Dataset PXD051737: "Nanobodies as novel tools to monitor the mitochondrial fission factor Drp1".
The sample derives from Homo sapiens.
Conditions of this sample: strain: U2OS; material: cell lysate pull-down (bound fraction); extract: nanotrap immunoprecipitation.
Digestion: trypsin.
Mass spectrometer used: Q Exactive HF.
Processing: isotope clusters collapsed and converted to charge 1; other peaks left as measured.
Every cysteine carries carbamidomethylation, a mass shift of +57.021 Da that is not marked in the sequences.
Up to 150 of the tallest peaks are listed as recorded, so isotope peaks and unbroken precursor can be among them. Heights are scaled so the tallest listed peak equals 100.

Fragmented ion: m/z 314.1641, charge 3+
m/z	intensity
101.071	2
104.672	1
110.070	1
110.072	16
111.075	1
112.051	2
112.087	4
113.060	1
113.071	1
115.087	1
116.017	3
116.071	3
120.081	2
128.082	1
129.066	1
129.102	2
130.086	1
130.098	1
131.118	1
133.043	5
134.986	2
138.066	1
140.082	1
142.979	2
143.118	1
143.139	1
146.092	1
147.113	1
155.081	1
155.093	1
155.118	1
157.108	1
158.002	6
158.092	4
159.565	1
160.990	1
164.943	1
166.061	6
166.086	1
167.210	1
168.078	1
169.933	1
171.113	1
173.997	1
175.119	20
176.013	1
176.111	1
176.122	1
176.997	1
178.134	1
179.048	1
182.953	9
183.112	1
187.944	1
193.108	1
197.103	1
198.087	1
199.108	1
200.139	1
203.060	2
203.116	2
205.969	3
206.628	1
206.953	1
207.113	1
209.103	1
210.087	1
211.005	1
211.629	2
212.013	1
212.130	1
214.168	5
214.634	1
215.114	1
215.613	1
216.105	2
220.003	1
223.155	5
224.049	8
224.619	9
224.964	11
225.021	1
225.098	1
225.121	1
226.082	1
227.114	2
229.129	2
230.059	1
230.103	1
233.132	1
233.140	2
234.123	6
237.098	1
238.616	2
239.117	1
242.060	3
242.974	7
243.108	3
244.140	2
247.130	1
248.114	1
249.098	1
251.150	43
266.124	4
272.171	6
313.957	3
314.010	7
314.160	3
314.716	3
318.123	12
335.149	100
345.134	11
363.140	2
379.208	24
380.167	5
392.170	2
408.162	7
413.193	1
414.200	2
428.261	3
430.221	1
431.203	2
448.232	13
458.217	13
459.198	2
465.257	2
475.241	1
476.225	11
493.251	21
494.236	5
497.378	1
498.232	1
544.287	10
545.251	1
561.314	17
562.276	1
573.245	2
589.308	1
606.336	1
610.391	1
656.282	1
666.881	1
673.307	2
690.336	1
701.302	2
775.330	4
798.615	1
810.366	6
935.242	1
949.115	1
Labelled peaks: y2 at 335.149 | b2 at 251.150 | b3 at 379.208 | b4 at 493.251 | y1 at 175.119 | H immonium at 110.072 | y3 at 448.232 | y2-NH3 at 318.123 | b4-NH3 at 476.225 | y3(2+) at 224.619 | y6-NH3 at 810.366 | int(HQN) at 380.167 | a2 at 223.155 | C(cam) immonium at 133.043 | y1-NH3 at 158.092 | R-NH3 immonium at 112.087 | int(HQ) at 266.124 | int(QN) at 243.108 | y3-NH3 at 431.203 | Q immonium at 101.071 | y6(2+) at 414.200 | b4-NH3(2+) at 238.616 | a4 at 465.257 | y3-NH3(2+) at 216.105 | b2-H2O at 233.140 | y5-NH3 at 673.307 | y2-NH3(2+) at 159.565 | y3-H2O at 430.221 | b4-H2O at 475.241 | b4-NH3(2+) 13C at 239.117 | y5 at 690.336 | y1-H2O at 157.108 | b4(2+) at 247.130 | b5-NH3 at 589.308 | b5 at 606.336 | y2(2+) at 168.078 | int(QN-CO) at 215.114 | y4-NH3 at 545.251 | H immonium 13C at 111.075 | y1 13C at 176.122 | y4 at 562.276
Likeliest peptide: LHQNICR
Match confidence: very high, 99%
Formula: C38H65N15O11S
Error: -0.4 ppm
Matched intensity: 58%
Bond coverage: 6 of 6
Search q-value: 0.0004
Protein match: Phenylalanine--tRNA ligase beta subunit (FARSB, Q9NSD9)
Protein positions: 146-152
Species: Homo sapiens